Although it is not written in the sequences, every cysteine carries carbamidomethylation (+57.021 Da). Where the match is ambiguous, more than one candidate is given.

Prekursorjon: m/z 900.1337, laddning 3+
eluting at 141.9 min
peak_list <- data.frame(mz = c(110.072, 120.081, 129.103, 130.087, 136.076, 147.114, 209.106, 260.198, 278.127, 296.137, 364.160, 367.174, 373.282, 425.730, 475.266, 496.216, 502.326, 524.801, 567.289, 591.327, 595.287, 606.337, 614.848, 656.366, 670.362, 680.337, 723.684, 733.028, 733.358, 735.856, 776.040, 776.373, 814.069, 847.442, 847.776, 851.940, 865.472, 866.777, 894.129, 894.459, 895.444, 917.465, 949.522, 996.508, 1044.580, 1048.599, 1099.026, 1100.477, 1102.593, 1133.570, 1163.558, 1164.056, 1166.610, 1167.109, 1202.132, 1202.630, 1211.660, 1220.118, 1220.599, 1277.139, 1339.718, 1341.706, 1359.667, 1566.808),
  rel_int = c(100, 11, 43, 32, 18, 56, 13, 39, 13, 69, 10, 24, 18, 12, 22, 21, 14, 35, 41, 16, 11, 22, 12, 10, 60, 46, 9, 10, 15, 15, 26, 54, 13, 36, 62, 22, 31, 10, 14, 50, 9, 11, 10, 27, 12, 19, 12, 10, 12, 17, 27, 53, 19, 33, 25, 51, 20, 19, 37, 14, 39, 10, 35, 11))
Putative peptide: TGHAEVVRVVYQPEHMSFEELLK (0.99)
Modified residues: none; Elemental formula: C121H188N32O36S; Mass error: +7.7 ppm; Matched intensity: 81%; Bonds covered: 17 of 22; Protein match: Mitochondrial peptide methionine sulfoxide reductase (MSRA, Q9UJ68); Taxon: Homo sapiens
Identified fragments: 110.07 is immonium H; 296.14 is b3; 847.78 is y21^3+ M+1; 670.36 is b12^2+; 147.11 is y1; 1164.06 is b20^2+ M+1; 1202.63 is y20^2+ M+1; 894.46 is p-NH3^3+; 680.34 is y11^2+; 129.10 is y1-H2O; 567.29 is y9^2+; 1339.72 is b12; 260.20 is y2; 847.44 is y21^3+; 1359.67 is y11; 524.80 is b10^2+; 1167.11 is y19^2+ M+1; 130.09 is y1-NH3; 865.47 is y7; 1163.56 is b20^2+; 996.51 is y8; 1202.13 is y20^2+; 367.17 is b4; 851.94 is b15^2+; 606.34 is b11^2+; 475.27 is b9^2+; 496.22 is b5; 1211.66 is b11; 1048.60 is b10; 1166.61 is y19^2+; 373.28 is y3; 136.08 is immonium Y; 1133.57 is y9; 735.86 is y12-NH3^2+; 502.33 is y4; 894.13 is p-H2O^3+; 209.11 is int HA; 278.13 is b3-H2O; 1099.03 is b19^2+; 425.73 is b8^2+; 595.29 is b6; 917.47 is b16^2+; 120.08 is immonium F; 949.52 is b9

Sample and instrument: Sample: Homo sapiens. Experimental condition: method: Q Exactive, LC-MS/MS. Protein cleavage by trypsin. The spectra were recorded with HCD fragmentation.